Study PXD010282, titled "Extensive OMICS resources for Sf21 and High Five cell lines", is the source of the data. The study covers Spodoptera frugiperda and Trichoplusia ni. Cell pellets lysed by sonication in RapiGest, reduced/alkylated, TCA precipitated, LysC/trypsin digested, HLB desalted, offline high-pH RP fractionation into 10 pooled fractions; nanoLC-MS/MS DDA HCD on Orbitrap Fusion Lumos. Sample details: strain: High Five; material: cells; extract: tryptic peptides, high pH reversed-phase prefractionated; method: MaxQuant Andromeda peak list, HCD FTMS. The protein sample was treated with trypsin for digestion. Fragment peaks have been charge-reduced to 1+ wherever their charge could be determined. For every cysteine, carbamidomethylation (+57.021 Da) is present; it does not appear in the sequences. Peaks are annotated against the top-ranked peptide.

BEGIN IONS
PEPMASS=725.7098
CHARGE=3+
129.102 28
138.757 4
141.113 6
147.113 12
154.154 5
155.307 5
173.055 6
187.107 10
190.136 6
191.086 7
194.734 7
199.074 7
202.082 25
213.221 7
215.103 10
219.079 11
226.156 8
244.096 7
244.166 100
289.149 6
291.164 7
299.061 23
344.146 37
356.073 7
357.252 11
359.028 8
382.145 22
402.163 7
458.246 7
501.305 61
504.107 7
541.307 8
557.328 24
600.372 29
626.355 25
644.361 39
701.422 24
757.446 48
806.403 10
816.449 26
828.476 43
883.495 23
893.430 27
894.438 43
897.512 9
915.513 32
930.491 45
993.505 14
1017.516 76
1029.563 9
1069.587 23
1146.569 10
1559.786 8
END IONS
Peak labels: 129.102 is y1-H2O, 147.113 is y1, 187.107 is internal-VS, 202.082 is internal-SN, 226.156 is y2-H2O, 244.166 is y2, 357.252 is y3, 402.163 is internal-ASNE, 501.305 is y5, 557.328 is b5, 600.372 is y6, 626.355 is b6-H2O, 644.361 is b6, 701.422 is y7, 757.446 is b7, 816.449 is y8, 828.476 is b8, 897.512 is b9-H2O, 915.513 is b9, 930.491 is y9, 1017.516 is y10, 1029.563 is b10, 1146.569 is y11
Peptide: KLSEVSIASNESNDTVGSLPK
Posterior probability: 99%
Formula: C91H155N25O36 | Calculated mass: 2174.1067 Da | Bond coverage: 15 of 20 | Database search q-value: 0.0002 | Protein: Phosphatidylinositol 4-phosphate 3-kinase C2 domain-containing subunit alpha isoform X1 (LOC113507614, A0A7E5X1F8) | Protein's organism: Trichoplusia ni | Neutral mass: 2174.108 Da | Residues the ladder does not order: K1-V5, G17-S18